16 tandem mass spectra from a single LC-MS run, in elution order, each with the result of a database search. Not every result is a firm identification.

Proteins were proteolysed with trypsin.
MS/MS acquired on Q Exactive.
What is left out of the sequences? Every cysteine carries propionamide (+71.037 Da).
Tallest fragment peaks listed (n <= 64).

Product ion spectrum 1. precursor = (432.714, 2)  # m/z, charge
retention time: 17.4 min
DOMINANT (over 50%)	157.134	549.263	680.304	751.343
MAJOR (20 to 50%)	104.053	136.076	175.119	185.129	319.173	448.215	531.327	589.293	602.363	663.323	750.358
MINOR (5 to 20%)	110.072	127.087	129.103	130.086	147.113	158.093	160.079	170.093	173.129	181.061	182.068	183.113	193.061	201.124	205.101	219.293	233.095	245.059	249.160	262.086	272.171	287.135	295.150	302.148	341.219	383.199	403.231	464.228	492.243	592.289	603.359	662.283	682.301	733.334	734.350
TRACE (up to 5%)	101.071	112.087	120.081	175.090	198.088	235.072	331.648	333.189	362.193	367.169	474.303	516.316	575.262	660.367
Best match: IAMTESGR (very high, 99%)
Intensity explained: 52% | Cleavages seen: 6 of 7
Peak assignments:
- y(1) +R, 175.119
- y(3) +SG, 319.173
- y(4) +E, 448.215
- y(5) +T, 549.263
- y(6) +M, 680.304
- y(7) +A, 751.343
- b(2) +IA, 185.129
- y(1)-NH3, 158.093
- y(3)-NH3, 302.148
- y(6)-H2O++, 331.648
- y(7)-H2O, 733.334
- y(7)-H2O++, 367.169
- a(2), 157.134
- int MT-CO, 205.101
- int MT, 233.095
- imm. M, 104.053
- imm. R-NH3, 112.087

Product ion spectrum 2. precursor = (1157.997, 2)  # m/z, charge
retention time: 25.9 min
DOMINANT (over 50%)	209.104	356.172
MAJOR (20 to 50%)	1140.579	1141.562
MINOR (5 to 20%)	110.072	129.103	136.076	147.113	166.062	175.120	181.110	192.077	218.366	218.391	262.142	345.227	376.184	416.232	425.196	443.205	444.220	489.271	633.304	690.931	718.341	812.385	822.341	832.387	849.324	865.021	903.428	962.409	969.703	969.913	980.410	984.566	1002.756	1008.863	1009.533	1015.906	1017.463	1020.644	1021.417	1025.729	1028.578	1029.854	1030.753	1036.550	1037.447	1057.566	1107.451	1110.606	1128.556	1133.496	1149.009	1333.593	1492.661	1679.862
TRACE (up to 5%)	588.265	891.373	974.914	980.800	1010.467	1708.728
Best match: AHFSYTDSAGMQNANNDLNDK selected as M+2 (high, 90%) / AHFSYTDSAGMQ[Deamidated]NANNDLNDK selected as M+1 (very low, 10%)
A deamidated peptide is hard to tell from a heavier isotope of the unmodified one.
Intensity explained: 48% | Cleavages seen: 14 of 20
Peak assignments for the first candidate:
- y(1) +K, 147.113
- y(2) +D, 262.142
- y(3) +N, 376.184
- y(4) +L, 489.271
- y(6) +ND, 718.341
- y(7) +N, 832.387
- y(8) +A, 903.428
- y(9) +N, 1017.463
- y(12) +GMQ, 1333.593
- b(2) +AH, 209.104
- b(3) +F, 356.172
- b(4) +S, 443.205
- b(7) +YTD, 822.341
- b(9) +SA, 980.410
- b(10) +G, 1037.447
- y(1)-H2O, 129.103
- b(4)-H2O, 425.196
- b(5)-H2O, 588.265
- b(8)-H2O, 891.373
- b(9)-H2O, 962.409
- a(2), 181.110
- imm. H, 110.072
- imm. Y, 136.076

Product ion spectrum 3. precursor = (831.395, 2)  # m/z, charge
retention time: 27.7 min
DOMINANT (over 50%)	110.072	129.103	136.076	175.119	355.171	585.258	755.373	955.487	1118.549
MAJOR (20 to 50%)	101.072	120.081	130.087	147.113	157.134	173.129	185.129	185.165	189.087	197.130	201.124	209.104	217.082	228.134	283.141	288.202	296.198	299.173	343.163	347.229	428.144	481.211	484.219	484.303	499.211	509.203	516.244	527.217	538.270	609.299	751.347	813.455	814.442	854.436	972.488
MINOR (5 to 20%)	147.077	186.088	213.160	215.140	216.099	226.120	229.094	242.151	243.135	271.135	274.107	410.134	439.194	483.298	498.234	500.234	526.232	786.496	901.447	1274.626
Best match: SEGNGVYTVGITEHAQ (very high, 99%)
Intensity explained: 43% | Cleavages seen: 11 of 15
Peak assignments:
- y(1) +Q, 147.077
- y(3) +HA, 355.171
- y(4) +E, 484.219
- y(5) +T, 585.258
- y(7) +GI, 755.373
- y(8) +V, 854.436
- y(9) +T, 955.487
- y(10) +Y, 1118.549
- y(12) +GV, 1274.626
- b(2) +SE, 217.082
- b(3) +G, 274.107
- b(5)-NH3, 428.144
- b(6)-H2O, 526.232
- b(6)-NH3, 527.217
- a(2), 189.087
- int GNG, 229.094
- int TEHA, 439.194
- imm. Q, 101.072
- imm. H, 110.072
- imm. Y, 136.076

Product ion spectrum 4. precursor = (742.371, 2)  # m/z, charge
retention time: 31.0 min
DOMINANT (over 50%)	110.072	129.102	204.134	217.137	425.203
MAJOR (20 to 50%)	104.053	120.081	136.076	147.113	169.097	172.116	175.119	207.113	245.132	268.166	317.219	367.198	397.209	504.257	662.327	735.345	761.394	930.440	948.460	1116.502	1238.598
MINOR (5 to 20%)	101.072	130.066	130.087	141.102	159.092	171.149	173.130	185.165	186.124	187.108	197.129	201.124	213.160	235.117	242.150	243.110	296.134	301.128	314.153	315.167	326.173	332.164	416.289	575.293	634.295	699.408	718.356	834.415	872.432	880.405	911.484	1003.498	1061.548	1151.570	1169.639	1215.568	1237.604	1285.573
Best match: MLSFNQVSAHYGK selected as M+2 (very high, 99%)
Intensity explained: 54% | Cleavages seen: 10 of 12
Peak assignments:
- y(1) +K, 147.113
- y(2) +G, 204.134
- y(3) +Y, 367.198
- y(4) +H, 504.257
- y(5) +A, 575.293
- y(6) +S, 662.327
- y(7) +V, 761.394
- y(9) +NQ, 1003.498
- y(11) +SF, 1237.604
- b(2) +ML, 245.132
- b(3) +S, 332.164
- y(1)-H2O, 129.102
- y(1)-NH3, 130.087
- y(2)-H2O, 186.124
- y(2)-NH3, 187.108
- y(8)-NH3, 872.432
- b(3)-H2O, 314.153
- a(2), 217.137
- int LS-CO, 173.130
- int LS, 201.124
- int NQ, 243.110
- int SAH, 296.134
- int HY, 301.128
- int QVS, 315.167
- imm. Q, 101.072
- imm. M, 104.053
- imm. H, 110.072
- imm. F, 120.081
- imm. Y, 136.076
- y(11) isotope, 1238.598

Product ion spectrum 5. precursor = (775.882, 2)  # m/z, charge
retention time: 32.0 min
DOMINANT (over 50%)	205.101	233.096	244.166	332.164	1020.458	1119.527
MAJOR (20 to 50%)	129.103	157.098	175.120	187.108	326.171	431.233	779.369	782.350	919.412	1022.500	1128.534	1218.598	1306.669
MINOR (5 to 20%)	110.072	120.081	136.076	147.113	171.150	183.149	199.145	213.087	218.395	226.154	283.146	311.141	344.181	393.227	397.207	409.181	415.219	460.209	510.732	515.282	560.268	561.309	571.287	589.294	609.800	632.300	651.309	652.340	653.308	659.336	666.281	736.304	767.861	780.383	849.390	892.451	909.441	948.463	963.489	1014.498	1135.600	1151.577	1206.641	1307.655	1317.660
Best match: TMVVVTHEMEFAR selected as M+1 (very high, 99%)
Intensity explained: 49% | Cleavages seen: 9 of 12
Peak assignments:
- y(1) +R, 175.120
- y(3) +FA, 393.227
- y(5) +ME, 653.308
- y(6) +E, 782.350
- y(7) +H, 919.412
- y(7)++, 460.209
- y(8) +T, 1020.458
- y(8)++, 510.732
- y(9) +V, 1119.527
- y(9)++, 560.268
- y(10) +V, 1218.598
- y(10)++, 609.800
- y(11) +V, 1317.660
- y(11)++, 659.336
- b(2) +TM, 233.096
- b(3) +V, 332.164
- b(4) +V, 431.233
- a(2), 205.101
- int VV-CO, 171.150
- int VV, 199.145
- imm. H, 110.072
- imm. F, 120.081

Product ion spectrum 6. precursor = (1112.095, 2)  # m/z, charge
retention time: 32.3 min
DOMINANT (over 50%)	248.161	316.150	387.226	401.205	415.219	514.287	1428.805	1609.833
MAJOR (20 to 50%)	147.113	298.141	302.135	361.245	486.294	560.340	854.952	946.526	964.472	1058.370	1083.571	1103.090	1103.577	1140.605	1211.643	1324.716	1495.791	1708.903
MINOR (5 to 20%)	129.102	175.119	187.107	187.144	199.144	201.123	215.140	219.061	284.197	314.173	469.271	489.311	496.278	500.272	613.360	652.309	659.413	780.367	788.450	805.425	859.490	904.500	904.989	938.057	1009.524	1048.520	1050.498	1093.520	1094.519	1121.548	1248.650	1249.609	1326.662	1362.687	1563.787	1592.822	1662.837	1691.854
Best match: LSDVVVNGNLAGHSAEVAQITK selected as M+1 (very high, 99%)
Intensity explained: 75% | Cleavages seen: 19 of 21
Peak assignments:
- y(1) +K, 147.113
- y(2) +T, 248.161
- y(3) +I, 361.245
- y(4) +Q, 489.311
- y(5) +A, 560.340
- y(6) +V, 659.413
- y(7) +E, 788.450
- y(8) +A, 859.490
- y(9) +S, 946.526
- y(10) +H, 1083.571
- y(11) +G, 1140.605
- y(12) +A, 1211.643
- y(13) +L, 1324.716
- y(15) +GN, 1495.791
- y(16) +N, 1609.833
- y(16)++, 805.425
- y(17) +V, 1708.903
- y(17)++, 854.952
- y(18)++ +V, 904.500
- b(2) +LS, 201.123
- b(3) +D, 316.150
- b(4) +V, 415.219
- b(5) +V, 514.287
- b(6) +V, 613.360
- b(16), 1563.787
- b(17) +V, 1662.837
- y(1)-H2O, 129.102
- y(16)-NH3, 1592.822
- y(17)-NH3, 1691.854
- b(3)-H2O, 298.141
- b(5)-H2O, 496.278
- a(4), 387.226
- a(5), 486.294
- prec-NH3++, 1103.090
- int IT-CO, 187.144
- int VV, 199.144
- int IT, 215.140
- int SDV, 302.135
- int DVV, 314.173
- int SDVV, 401.205

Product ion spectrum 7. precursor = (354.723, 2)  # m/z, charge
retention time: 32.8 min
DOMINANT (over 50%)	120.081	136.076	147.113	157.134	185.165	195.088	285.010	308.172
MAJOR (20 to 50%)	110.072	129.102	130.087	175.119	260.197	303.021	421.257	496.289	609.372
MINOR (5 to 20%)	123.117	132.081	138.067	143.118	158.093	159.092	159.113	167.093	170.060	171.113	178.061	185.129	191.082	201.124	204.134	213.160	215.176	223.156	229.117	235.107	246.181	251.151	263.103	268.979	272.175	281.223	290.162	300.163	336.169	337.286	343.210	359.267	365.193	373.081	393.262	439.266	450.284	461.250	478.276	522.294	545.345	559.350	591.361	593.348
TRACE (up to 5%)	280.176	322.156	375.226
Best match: VLGHLGL (moderate, 65%)
Peak assignments:
- y(4), 439.266
- y(5) +G, 496.289
- y(6) +L, 609.372
- b(2) +VL, 213.160
- y(2)-H2O, 171.113
- y(4)-H2O, 421.257
- b(6)-H2O++, 280.176
- a(2), 185.165
- imm. H, 110.072

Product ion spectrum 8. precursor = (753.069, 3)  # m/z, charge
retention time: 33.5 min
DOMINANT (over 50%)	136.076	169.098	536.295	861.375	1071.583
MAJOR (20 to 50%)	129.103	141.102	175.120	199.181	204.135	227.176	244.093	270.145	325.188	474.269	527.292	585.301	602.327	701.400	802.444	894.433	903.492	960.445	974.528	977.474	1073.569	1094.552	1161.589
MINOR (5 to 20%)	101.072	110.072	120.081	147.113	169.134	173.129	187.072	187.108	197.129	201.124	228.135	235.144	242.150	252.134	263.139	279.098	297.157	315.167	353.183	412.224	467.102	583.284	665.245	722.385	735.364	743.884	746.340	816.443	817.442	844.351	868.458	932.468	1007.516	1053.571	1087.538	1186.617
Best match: ILPVQSGNYDVPATTVQGNVGK (very high, 99%)
Intensity explained: 65% | Cleavages seen: 11 of 21
Peak assignments:
- y(1) +K, 147.113
- y(2) +G, 204.135
- y(5) +GNV, 474.269
- y(6) +Q, 602.327
- y(7) +V, 701.400
- y(8) +T, 802.444
- y(9) +T, 903.492
- y(10) +A, 974.528
- y(11) +P, 1071.583
- y(11)++, 536.295
- b(2) +IL, 227.176
- b(10), 1087.538
- b(11) +V, 1186.617
- y(1)-H2O, 129.103
- y(2)-NH3, 187.108
- y(6)-NH3, 585.301
- y(11)-H2O, 1053.571
- y(11)-H2O++, 527.292
- a(2), 199.181
- int PA-CO, 141.102
- int PA, 169.098
- int PV-CO, 169.134
- int TV-CO, 173.129
- int PV, 197.129
- int TV, 201.124
- int VQ, 228.135
- int PAT-H2O, 252.134
- int PAT, 270.145
- int YD, 279.098
- int VQS-H2O, 297.157
- int VQS, 315.167
- int PVQ, 325.188
- int PVQS, 412.224
- int PVQSGN, 583.284
- imm. Q, 101.072
- imm. Y, 136.076

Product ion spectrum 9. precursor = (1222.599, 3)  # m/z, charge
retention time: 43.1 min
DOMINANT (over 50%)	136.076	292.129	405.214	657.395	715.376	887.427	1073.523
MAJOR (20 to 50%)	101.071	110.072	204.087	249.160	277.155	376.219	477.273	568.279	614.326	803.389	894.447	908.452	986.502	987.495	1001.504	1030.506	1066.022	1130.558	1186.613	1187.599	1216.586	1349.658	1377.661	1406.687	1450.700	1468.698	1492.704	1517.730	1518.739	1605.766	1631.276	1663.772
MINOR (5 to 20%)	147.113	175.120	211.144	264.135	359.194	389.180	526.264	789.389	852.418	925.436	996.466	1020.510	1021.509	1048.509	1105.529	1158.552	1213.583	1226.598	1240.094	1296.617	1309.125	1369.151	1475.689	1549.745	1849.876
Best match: IYQYLTEHGLSYHPLWEQGYLSVGDTHTTQK selected as M+1 (very high, 99%)
Intensity explained: 79% | Cleavages seen: 23 of 30
Peak assignments:
- y(1) +K, 147.113
- y(3) +TQ, 376.219
- y(4) +T, 477.273
- y(5) +H, 614.326
- y(6) +T, 715.376
- y(8) +GD, 887.427
- y(9) +V, 986.502
- y(10) +S, 1073.523
- y(11) +L, 1186.613
- y(12) +Y, 1349.658
- y(13) +G, 1406.687
- y(15) +EQ, 1663.772
- y(16) +W, 1849.876
- y(16)++, 925.436
- y(18)++ +PL, 1030.506
- y(23)++, 1309.125
- y(24)++ +H, 1377.661
- y(26)++ +TE, 1492.704
- b(2) +IY, 277.155
- b(3) +Q, 405.214
- b(4) +Y, 568.279
- b(8), 1048.509
- b(9) +G, 1105.529
- b(12) +LSY, 1468.698
- b(13) +H, 1605.766
- b(13)++, 803.389
- b(15)++ +PL, 908.452
- b(16)++ +W, 1001.504
- b(17)++ +E, 1066.022
- b(19)++ +QG, 1158.552
- b(20)++ +Y, 1240.094
- b(21)++ +L, 1296.617
- b(25)++, 1475.689
- y(3)-NH3, 359.194
- y(14)-NH3, 1517.730
- y(18)-H2O++, 1021.509
- y(24)-NH3++, 1369.151
- b(12)-H2O, 1450.700
- a(2), 249.160
- a(8), 1020.510
- prec-NH3+++, 1216.586
- int PL, 211.144
- int YQ-CO, 264.135
- int YQ, 292.129
- int PLWE, 526.264
- imm. Q, 101.071
- imm. H, 110.072
- imm. Y, 136.076
- y(14)-NH3 isotope, 1518.739

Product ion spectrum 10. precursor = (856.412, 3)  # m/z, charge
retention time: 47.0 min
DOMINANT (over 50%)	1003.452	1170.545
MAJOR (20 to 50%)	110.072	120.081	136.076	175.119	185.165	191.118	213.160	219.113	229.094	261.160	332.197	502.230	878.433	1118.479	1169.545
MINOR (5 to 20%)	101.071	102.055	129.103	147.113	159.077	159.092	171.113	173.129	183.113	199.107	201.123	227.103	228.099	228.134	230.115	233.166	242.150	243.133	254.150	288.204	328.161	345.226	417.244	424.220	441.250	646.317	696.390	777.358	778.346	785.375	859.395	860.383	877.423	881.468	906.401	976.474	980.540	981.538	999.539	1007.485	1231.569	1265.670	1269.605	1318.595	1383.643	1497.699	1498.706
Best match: AFASDNATVVIGTSLDPEMNDELR selected as M+2 (very high, 99%)
Intensity explained: 37% | Cleavages seen: 12 of 23
Peak assignments:
- y(1) +R, 175.119
- y(2) +L, 288.204
- y(3) +E, 417.244
- y(5) +ND, 646.317
- y(6) +M, 777.358
- y(7) +E, 906.401
- y(8) +P, 1003.452
- y(8)++, 502.230
- y(9) +D, 1118.479
- y(10) +L, 1231.569
- y(11) +S, 1318.595
- b(2) +AF, 219.113
- b(10), 976.474
- b(9)-H2O, 859.395
- b(9)-NH3, 860.383
- a(2), 191.118
- imm. E, 102.055
- imm. F, 120.081

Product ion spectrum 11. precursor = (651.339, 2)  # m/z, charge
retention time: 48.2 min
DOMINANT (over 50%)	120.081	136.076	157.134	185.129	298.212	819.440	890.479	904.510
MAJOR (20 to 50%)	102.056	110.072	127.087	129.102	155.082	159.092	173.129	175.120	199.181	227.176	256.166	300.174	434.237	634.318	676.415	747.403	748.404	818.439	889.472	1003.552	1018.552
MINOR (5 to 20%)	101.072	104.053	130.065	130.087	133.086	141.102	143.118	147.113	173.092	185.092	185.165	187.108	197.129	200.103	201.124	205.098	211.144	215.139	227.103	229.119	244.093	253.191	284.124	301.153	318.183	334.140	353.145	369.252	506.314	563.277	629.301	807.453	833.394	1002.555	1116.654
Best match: GPENPMGLFALR (very high, 99%)
Intensity explained: 26% | Cleavages seen: 7 of 11
Peak assignments:
- y(1) +R, 175.120
- y(4) +FAL, 506.314
- y(6) +GL, 676.415
- y(7) +M, 807.453
- y(8) +P, 904.510
- y(9) +N, 1018.552
- b(2) +GP, 155.082
- b(3) +E, 284.124
- a(2), 127.087
- int GLF, 318.183
- imm. E, 102.056
- imm. M, 104.053
- imm. F, 120.081

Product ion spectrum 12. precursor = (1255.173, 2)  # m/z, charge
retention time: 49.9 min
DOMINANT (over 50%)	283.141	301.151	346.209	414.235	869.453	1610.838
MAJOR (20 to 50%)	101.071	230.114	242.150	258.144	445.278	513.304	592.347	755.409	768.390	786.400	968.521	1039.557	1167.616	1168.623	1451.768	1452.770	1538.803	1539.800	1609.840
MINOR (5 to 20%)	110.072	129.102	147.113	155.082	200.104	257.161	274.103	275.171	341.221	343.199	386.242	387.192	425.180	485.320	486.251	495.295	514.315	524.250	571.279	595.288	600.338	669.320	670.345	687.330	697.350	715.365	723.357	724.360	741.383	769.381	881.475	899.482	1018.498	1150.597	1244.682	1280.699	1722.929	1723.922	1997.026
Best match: ATQLVSDAIASGNIQAVNYFVAQK selected as M+1 (high, 90%)
Intensity explained: 87% | Cleavages seen: 21 of 23
Peak assignments:
- y(1) +K, 147.113
- y(2) +Q, 275.171
- y(3) +A, 346.209
- y(4) +V, 445.278
- y(5) +F, 592.347
- y(6) +Y, 755.409
- y(7) +N, 869.453
- y(8) +V, 968.521
- y(9) +A, 1039.557
- y(10) +Q, 1167.616
- y(11) +I, 1280.699
- y(13) +GN, 1451.768
- y(14) +S, 1538.803
- y(15) +A, 1609.840
- y(16) +I, 1722.929
- y(22)++, 1168.623
- b(3) +ATQ, 301.151
- b(4) +L, 414.235
- b(5) +V, 513.304
- b(6) +S, 600.338
- b(7) +D, 715.365
- b(8) +A, 786.400
- b(9) +I, 899.482
- y(1)-H2O, 129.102
- y(2)-H2O, 257.161
- y(2)-NH3, 258.144
- y(10)-NH3, 1150.597
- b(2)-H2O, 155.082
- b(3)-H2O, 283.141
- b(5)-H2O, 495.295
- b(7)-H2O, 697.350
- b(8)-H2O, 768.390
- b(8)-NH3, 769.381
- b(9)-H2O, 881.475
- a(4), 386.242
- int QA, 200.104
- int TQ, 230.114
- int QL, 242.150
- int SDA, 274.103
- int QLV, 341.221
- int TQL, 343.199
- int NYF, 425.180
- int VNYF, 524.250
- imm. Q, 101.071
- y(13) isotope, 1452.770
- y(14) isotope, 1539.800
- y(15) isotope, 1610.838
- y(16) isotope, 1723.922

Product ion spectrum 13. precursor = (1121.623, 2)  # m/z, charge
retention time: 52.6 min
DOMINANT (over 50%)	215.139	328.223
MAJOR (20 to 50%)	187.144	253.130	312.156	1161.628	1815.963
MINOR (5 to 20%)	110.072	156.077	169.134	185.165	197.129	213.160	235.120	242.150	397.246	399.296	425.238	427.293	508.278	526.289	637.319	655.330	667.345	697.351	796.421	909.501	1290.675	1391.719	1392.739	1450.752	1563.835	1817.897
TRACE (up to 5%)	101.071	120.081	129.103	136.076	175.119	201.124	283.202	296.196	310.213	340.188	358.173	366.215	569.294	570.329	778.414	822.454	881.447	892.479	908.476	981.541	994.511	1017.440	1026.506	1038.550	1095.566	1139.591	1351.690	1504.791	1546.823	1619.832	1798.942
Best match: TILVPVDITEPELTQQVIPH (very high, 99%)
Intensity explained: 75% | Cleavages seen: 12 of 19
Peak assignments:
- y(1) +H, 156.077
- y(2) +P, 253.130
- y(3) +I, 366.215
- y(7), 822.454
- y(10) +PEL, 1161.628
- y(11) +E, 1290.675
- y(12) +T, 1391.719
- y(13) +I, 1504.791
- y(14) +D, 1619.832
- y(16) +PV, 1815.963
- y(16)++, 908.476
- b(2) +TI, 215.139
- b(3) +L, 328.223
- b(4) +V, 427.293
- y(2)-H2O, 235.120
- y(11)-NH3++, 637.319
- y(16)-NH3, 1798.942
- b(2)-H2O, 197.129
- b(3)-H2O, 310.213
- a(2), 187.144
- a(4), 399.296
- int LV-CO, 185.165
- int LV, 213.160
- int VPV, 296.196
- int PVD, 312.156
- int PEL, 340.188
- int TQQ, 358.173
- int PVDI, 425.238
- int PVDIT, 526.289
- int PELTQ, 569.294
- int PVDITE, 655.330
- int PELTQQ, 697.351
- imm. Q, 101.071
- imm. H, 110.072

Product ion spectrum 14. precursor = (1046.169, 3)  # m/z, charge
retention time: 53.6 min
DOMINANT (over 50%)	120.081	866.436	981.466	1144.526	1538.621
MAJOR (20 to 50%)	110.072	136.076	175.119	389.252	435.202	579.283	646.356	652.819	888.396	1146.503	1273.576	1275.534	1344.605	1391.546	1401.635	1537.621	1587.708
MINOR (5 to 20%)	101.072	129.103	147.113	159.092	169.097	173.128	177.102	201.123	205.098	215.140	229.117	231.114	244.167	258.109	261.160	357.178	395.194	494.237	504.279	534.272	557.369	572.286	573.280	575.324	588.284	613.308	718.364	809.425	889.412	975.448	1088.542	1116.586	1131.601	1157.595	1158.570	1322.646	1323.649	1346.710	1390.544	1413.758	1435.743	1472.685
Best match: LDHQPPAESLSFLIDAGAEYN[Deamidated]GYAADLTR selected as M+1 (high, 90%)
Intensity explained: 66% | Cleavages seen: 21 of 28
Peak assignments:
- y(1) +R, 175.119
- y(3) +LT, 389.252
- y(4) +D, 504.279
- y(5) +A, 575.324
- y(6) +A, 646.356
- y(7) +Y, 809.425
- y(8) +G, 866.436
- y(9) +N[Deamidated], 981.466
- y(10) +Y, 1144.526
- y(11) +E, 1273.576
- y(12) +A, 1344.605
- y(13) +G, 1401.635
- y(14) +A, 1472.685
- y(15) +D, 1587.708
- b(2) +LD, 229.117
- b(4) +HQ, 494.237
- b(9), 975.448
- b(10) +L, 1088.542
- b(11)++ +S, 588.284
- b(12) +F, 1322.646
- b(13) +L, 1435.743
- b(13)++, 718.364
- b(5)-H2O, 573.280
- b(11)-H2O++, 579.283
- b(12)-H2O++, 652.819
- a(2), 201.123
- int PA, 169.097
- int LT, 215.140
- int GAE, 258.109
- int FL, 261.160
- int IDAG, 357.178
- int PPAE, 395.194
- imm. Q, 101.072
- imm. H, 110.072
- imm. F, 120.081
- imm. Y, 136.076
- b(12) isotope, 1323.649

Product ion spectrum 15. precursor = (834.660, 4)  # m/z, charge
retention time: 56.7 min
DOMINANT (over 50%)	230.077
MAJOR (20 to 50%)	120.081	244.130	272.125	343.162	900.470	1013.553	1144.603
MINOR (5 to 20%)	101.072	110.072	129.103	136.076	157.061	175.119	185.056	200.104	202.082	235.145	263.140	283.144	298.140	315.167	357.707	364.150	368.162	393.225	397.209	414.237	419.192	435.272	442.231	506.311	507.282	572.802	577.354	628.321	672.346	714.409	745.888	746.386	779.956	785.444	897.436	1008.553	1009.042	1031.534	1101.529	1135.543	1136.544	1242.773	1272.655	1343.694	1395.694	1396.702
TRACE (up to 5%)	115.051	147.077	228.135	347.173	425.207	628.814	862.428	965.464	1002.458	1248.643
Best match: NN[Deamidated]IVYFGLDKYDVSSEFAQMLDAHAAFLR (low, 60%) / N[Deamidated]NIVYFGLDKYDVSSEFAQMLDAHAAFLR (very low, 35%)
These differ only in where the modification sits.
Peak assignments for the first candidate:
- y(1) +R, 175.119
- y(3) +FL, 435.272
- y(4) +A, 506.311
- y(6) +HA, 714.409
- y(6)++, 357.707
- y(7) +A, 785.444
- y(7)++, 393.225
- y(8) +D, 900.470
- y(9) +L, 1013.553
- y(9)++, 507.282
- y(10) +M, 1144.603
- y(10)++, 572.802
- y(11) +Q, 1272.655
- y(12) +A, 1343.694
- y(12)++, 672.346
- y(13)++ +F, 745.888
- y(16)++ +SSE, 897.436
- y(25)+++, 965.464
- b(2) +NN[Deamidated], 230.077
- b(3) +I, 343.162
- b(4) +V, 442.231
- y(11)-NH3++, 628.321
- b(4)-NH3, 425.207
- a(2), 202.082
- a(3), 315.167
- a(4), 414.237
- int AQ, 200.104
- int VY-CO, 235.145
- int DK, 244.130
- int VY, 263.140
- int FAQ, 347.173
- int SEF, 364.150
- int YFG, 368.162
- imm. Q, 101.072
- imm. H, 110.072
- imm. F, 120.081
- imm. Y, 136.076
- y(13)++ isotope, 746.386

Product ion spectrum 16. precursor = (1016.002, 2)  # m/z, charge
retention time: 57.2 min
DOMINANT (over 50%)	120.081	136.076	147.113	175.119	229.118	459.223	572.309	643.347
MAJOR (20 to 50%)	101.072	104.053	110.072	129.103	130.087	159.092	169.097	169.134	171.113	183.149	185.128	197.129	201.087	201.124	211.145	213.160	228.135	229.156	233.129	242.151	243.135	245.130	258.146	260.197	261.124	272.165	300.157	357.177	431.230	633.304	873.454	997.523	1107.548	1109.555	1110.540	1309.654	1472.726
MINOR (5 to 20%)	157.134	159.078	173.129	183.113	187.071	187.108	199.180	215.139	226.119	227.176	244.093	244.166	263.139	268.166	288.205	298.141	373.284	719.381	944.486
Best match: NLAPYYTVEEFVESLEK (low, 60%)
Peak assignments:
- y(1) +K, 147.113
- y(9), 1109.555
- y(11) +TV, 1309.654
- y(12) +Y, 1472.726
- b(2) +NL, 228.135
- y(1)-H2O, 129.103
- y(1)-NH3, 130.087
- y(2)-H2O, 258.146
- imm. F, 120.081
- imm. Y, 136.076